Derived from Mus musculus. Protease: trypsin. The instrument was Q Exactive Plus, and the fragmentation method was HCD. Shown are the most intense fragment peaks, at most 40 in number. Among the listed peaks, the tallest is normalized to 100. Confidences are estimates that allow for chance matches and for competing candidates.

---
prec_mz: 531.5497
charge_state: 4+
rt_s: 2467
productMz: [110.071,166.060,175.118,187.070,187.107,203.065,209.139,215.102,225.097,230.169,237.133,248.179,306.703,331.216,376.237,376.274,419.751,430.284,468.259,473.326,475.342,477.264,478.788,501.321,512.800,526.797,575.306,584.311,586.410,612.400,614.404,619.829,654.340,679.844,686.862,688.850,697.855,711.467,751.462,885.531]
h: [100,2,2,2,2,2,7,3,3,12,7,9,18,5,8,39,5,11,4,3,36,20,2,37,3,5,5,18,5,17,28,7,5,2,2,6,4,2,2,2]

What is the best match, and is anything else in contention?
(+229.16)-TVAIHSDVDASSVHVK(+229.16) (confidence 99%)

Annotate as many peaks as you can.
  110.07 Imm-H
  187.07 internal-DA
  187.11 internal-SV
  203.07 internal-SD
  209.14 internal-VH-CO
  215.10 internal-DV
  225.10 internal-HS
  230.17 tag ion
  237.13 internal-VH
  306.70 y3++
  331.22 b1
  376.24 b5++
  376.27 y1
  419.75 b6++
  430.28 b2
  468.26 b7-H2O++
  473.33 a3
  475.34 y2
  477.26 b7++
  478.79 y7++
  501.32 b3
  526.80 b8++
  575.31 b9-H2O++
  584.31 b9++
  586.41 a4
  612.40 y3
  614.40 b4
  619.83 b10++
  654.34 b11-H2O++
  686.86 y11++
  697.86 b12-H2O++
  711.47 y4
  751.46 b5
  885.53 y6

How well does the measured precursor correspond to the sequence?
Computed m/z 531.5520, giving -4.3 ppm error.